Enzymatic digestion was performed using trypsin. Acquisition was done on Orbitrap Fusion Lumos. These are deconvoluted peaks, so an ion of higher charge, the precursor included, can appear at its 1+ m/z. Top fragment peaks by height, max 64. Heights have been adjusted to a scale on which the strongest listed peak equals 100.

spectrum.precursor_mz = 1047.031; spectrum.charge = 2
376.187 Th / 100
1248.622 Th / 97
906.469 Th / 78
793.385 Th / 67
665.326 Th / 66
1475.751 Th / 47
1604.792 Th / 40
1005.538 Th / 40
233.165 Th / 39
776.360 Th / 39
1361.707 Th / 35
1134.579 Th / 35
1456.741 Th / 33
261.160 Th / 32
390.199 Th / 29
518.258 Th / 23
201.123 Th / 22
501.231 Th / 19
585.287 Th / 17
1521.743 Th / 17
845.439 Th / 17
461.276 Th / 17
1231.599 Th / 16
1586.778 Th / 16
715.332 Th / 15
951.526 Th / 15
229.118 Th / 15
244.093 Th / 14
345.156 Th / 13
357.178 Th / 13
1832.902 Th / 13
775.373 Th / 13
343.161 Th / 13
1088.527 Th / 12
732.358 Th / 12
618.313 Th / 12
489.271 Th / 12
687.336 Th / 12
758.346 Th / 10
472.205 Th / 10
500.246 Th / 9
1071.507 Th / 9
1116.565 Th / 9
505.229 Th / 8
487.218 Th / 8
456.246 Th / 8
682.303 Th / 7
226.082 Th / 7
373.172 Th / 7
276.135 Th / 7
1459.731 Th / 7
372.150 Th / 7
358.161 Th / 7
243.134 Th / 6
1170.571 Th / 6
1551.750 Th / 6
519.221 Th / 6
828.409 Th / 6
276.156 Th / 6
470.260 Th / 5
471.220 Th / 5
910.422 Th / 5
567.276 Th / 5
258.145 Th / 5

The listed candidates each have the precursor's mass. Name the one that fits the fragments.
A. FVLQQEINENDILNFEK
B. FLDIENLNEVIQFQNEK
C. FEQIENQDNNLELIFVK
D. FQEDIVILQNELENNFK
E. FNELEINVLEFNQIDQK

B; FLDIENLNEVIQFQNEK.

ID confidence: very strong
Matched peaks: y2 (276.156), y3 (390.199), y4 (518.258), y5 (665.326), y6 (793.385), y7 (906.469), y8 (1005.538), y9 (1134.579), y10 (1248.622), y11 (1361.707), y12 (1475.751), y13 (1604.792), y15 (1832.902), b2 (261.160), b3 (376.187), b4 (489.271), b5 (618.313), b6 (732.358), b7 (845.439), b9 (1088.527), y2-H2O (258.145), y3-NH3 (373.172), y4-H2O (500.246), y4-NH3 (501.231), y6-H2O (775.373), y6-NH3 (776.360), y9-H2O (1116.565), y10-NH3 (1231.599), y13-H2O (1586.778), b6-NH3 (715.332), b7-NH3 (828.409), b9-NH3 (1071.507), b10-NH3 (1170.571), a2 (233.165), a4 (461.276), internal LD-CO (201.123), internal EN-H2O (226.082), internal LD (229.118), internal IE (243.134), internal EN (244.093), internal QF (276.135), internal NEV (343.161), internal IEN (357.178), internal DIE (358.161), internal QNE (372.150), internal LNEV (456.246), internal IENL (470.260), internal ENLN (471.220), internal DIEN (472.205), internal FQNE (519.221)